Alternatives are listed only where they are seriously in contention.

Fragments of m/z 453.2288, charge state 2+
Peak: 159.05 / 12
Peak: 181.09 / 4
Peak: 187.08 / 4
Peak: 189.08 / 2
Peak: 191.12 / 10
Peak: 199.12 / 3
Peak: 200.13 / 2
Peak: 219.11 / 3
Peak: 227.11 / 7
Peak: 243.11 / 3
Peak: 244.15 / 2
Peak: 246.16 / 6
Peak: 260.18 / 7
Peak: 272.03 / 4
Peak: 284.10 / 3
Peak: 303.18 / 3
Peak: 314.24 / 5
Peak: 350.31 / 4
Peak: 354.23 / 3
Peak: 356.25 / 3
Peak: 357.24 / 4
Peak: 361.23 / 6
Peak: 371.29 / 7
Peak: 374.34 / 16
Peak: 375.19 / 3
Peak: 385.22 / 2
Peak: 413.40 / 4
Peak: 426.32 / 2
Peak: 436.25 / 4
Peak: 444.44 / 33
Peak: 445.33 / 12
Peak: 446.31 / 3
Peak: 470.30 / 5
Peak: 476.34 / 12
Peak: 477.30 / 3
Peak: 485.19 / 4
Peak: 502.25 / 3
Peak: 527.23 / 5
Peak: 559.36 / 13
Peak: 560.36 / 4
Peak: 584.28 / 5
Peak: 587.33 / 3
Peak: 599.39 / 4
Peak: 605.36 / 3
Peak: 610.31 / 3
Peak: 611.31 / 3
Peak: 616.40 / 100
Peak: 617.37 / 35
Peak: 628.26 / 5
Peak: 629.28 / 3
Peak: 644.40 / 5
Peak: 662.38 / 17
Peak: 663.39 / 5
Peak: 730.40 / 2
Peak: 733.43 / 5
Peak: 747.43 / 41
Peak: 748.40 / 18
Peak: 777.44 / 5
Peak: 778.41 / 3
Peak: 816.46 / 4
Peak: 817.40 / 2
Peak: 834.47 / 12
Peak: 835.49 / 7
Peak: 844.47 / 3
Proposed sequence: ASMGNAQVK - very high
Mods: none
Formula: C36H64N12O13S
Theoretical neutral mass: 904.4437 Da
Error: -0.7 ppm
Matched intensity: 62%
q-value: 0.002
Order taken from the database: A6-Q7, V8-K9
Peak identities: b2 (159.05), y2 (246.16), y3-H2O (356.25), y3-NH3 (357.24), y3 or y7++ (374.34), prec-H2O++ (444.44), y4 (445.33), y4 isotope (446.31), y5 (559.36), y5 isotope (560.36), y6-NH3 (599.39), y6 (616.40), y6 isotope (617.37), y7-NH3 (730.40), y7 (747.43), y7 isotope (748.40), y8-H2O (816.46), y8 (834.47), y8 isotope (835.49)

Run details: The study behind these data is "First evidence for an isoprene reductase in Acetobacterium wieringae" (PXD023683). Conditions of this sample: organism: enrichment culture (Acetobacterium wieringae and Comamonas sp.); material: cells; medium: H2/bicarbonate minimal medium; treatment: no isoprene; time: 10 days. Cleavage enzyme: trypsin. Spectra were recorded on Orbitrap Fusion Lumos using HCD fragmentation. Fragment tolerance: 0.5 m/z.